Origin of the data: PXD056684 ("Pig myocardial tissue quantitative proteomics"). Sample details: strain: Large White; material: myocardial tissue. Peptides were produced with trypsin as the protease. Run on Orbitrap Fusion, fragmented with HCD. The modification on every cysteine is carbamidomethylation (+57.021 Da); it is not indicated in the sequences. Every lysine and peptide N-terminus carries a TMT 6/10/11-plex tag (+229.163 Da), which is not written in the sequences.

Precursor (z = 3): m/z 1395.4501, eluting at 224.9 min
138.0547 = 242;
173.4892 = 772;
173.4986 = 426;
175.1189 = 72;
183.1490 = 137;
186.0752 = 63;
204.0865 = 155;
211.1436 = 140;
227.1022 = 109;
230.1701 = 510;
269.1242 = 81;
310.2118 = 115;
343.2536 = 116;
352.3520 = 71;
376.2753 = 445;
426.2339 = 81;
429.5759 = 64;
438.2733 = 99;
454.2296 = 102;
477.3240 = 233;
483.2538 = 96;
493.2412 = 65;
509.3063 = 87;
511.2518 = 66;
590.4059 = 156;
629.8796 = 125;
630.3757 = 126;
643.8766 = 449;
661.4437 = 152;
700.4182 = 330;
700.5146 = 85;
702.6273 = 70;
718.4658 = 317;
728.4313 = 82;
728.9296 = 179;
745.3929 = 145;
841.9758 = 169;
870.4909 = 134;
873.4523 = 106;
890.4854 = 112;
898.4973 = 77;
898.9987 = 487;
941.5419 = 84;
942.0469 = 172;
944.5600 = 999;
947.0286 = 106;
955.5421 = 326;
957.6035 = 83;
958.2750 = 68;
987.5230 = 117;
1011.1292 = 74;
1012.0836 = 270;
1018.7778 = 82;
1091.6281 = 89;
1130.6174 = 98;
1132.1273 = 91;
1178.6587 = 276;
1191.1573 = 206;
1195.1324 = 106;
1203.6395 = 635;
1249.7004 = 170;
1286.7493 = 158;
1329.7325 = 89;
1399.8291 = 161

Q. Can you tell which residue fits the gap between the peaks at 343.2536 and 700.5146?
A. Gap: 357.2610 | Match: lysine (K) with a TMT 6/10/11-plex tag | Residue mass: 357.2579

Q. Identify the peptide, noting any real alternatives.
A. IKQESNQIGPEGGILSSTTVPLVQASFPEGALTK
ID confidence: very strong, 99%

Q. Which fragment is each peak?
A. 376.2753 = y1; 477.3240 = y2; 590.4059 = y3; 661.4437 = y4; 718.4658 = y5; 944.5600 = y7; 1091.6281 = y8; 1178.6587 = y9; 1249.7004 = y10; 343.2536 = b1; 700.5146 = b2; 957.6035 = b4; 1286.7493 = b7; 643.8766 = b7 2+; 1399.8291 = b8; 700.4182 = b8 2+; 728.9296 = b9 2+; 841.9758 = b11 2+; 870.4909 = b12 2+; 898.9987 = b13 2+; 955.5421 = b14 2+; 1012.0836 = b15 2+; 890.4854 = b13-NH3 2+; 947.0286 = b14-NH3 2+; 1191.1573 = b19-H2O 2+; 183.1490 = internal PL-CO; 211.1436 = internal PL; 227.1022 = internal PE; 310.2118 = internal VPL; 438.2733 = internal PLVQ; 454.2296 = internal PEGGI; 509.3063 = internal PLVQA; 230.1701 = tag ion

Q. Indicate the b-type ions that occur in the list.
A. b1, b2, b4, b7, b8, b9, b11, b12, b13, b14 and b15.

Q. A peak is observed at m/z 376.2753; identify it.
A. That's y1 at m/z 376.2753, in other words the last residue (K), charge 1+.

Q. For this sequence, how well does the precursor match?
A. Error -1.5 ppm vs. calculated m/z 1395.4522.

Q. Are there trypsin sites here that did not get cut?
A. 1 (after K2).